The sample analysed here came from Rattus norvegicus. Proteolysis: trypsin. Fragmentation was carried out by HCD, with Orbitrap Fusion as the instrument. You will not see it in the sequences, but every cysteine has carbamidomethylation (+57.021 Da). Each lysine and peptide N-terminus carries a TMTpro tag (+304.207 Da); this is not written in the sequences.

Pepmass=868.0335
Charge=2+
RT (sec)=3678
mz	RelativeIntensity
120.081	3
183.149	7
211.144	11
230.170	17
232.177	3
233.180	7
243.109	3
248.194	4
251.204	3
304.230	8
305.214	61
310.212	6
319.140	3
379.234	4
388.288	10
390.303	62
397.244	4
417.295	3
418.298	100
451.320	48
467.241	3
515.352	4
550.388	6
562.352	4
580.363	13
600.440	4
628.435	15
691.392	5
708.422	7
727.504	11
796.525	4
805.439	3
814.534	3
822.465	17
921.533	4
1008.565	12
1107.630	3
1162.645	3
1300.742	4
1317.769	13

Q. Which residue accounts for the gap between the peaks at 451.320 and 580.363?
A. Measured gap 129.043 versus residue mass 129.043: a match to glutamate (E).

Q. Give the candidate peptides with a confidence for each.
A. LPLVSVNQEK [0.99]

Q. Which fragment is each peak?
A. 183.149 -> internal PL-CO, 211.144 -> internal PL, 243.109 -> internal NQ, 305.214 -> cleaved tag, 310.212 -> internal PLV, 390.303 -> a1, 397.244 -> internal PLVS, 418.298 -> b1, 451.320 -> y1, 515.352 -> b2, 562.352 -> y2-H2O, 580.363 -> y2, 600.440 -> a3, 628.435 -> b3, 691.392 -> y3-NH3, 708.422 -> y3, 727.504 -> b4, 796.525 -> b5-H2O, 805.439 -> y4-NH3, 814.534 -> b5, 822.465 -> y4, 921.533 -> y5, 1008.565 -> y6, 1107.630 -> y7, 1300.742 -> y9-NH3, 1317.769 -> y9

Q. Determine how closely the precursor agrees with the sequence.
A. Compared with the calculated m/z (868.0341), the error amounts to -0.7 ppm.

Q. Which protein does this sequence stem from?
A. Calcium-activated potassium channel subunit alpha-1 (Kcnma1, Q62976), residues 958 to 967.

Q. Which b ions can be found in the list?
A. b1, b2, b3, b4 and b5.